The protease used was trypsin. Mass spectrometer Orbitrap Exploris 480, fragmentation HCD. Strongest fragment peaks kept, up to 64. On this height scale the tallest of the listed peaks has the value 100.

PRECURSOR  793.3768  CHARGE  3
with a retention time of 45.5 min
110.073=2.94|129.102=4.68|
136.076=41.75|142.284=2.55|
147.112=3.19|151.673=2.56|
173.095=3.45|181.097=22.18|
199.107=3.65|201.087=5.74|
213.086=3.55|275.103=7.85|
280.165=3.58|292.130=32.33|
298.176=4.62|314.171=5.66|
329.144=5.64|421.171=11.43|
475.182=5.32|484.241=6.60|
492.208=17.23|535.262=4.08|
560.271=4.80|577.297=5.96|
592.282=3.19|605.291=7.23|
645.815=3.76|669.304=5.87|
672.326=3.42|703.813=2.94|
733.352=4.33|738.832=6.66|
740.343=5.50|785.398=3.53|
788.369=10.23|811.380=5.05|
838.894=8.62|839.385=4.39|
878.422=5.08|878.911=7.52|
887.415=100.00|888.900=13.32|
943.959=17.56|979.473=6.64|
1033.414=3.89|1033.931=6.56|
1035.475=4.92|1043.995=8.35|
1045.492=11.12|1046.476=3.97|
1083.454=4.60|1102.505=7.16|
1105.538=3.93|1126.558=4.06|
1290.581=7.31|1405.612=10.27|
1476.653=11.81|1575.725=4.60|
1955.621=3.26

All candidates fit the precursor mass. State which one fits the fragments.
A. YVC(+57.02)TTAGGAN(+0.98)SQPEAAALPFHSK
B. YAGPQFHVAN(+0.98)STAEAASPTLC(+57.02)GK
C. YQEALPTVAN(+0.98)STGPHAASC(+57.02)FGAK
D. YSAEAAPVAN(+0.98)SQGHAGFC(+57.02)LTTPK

C; YQEALPTVAN(+0.98)STGPHAASC(+57.02)FGAK.

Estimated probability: 98%
Peaks accounted for: 110.073 -> Imm-H, 129.102 -> y1-H2O, 136.076 -> Imm-Y, 147.112 -> y1, 181.097 -> int(PT-H2O), 199.107 -> int(PT), 201.087 -> int(EA), 275.103 -> b2-NH3, 280.165 -> int(PTV-H2O), 292.130 -> b2, 298.176 -> int(PTV), 314.171 -> int(EAL), 329.144 -> int(QEA), 421.171 -> b3, 475.182 -> b4-NH3, 484.241 -> int(PTVAN(+0.98)), 492.208 -> b4, 577.297 -> a5, 605.291 -> b5, 669.304 -> y6, 738.832 -> y15++, 740.343 -> y7, 788.369 -> y16++, 811.380 -> y8, 838.894 -> y17++, 878.422 -> y18-H2O++, 878.911 -> y18-NH3++, 887.415 -> y18++, 943.959 -> y19++, 979.473 -> y20++, 1035.475 -> y21-NH3++, 1043.995 -> y21++, 1045.492 -> y10, 1102.505 -> y11, 1290.581 -> y13, 1405.612 -> y14, 1476.653 -> y15, 1575.725 -> y16